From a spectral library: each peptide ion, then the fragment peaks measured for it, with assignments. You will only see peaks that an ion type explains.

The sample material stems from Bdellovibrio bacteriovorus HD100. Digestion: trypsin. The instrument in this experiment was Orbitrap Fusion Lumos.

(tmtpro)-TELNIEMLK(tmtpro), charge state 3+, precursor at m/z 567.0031
243.134, 71 int. EL;
305.215, 149 intact tag;
406.263, 102 b1;
451.319, 999 y1;
535.302, 403 b2;
564.402, 379 y2;
648.386, 323 b3;
695.444, 227 y3;
762.429, 843 b4;
824.486, 103 y4;
875.516, 117 b5;
1004.552, 72 b6
Conf.: 99%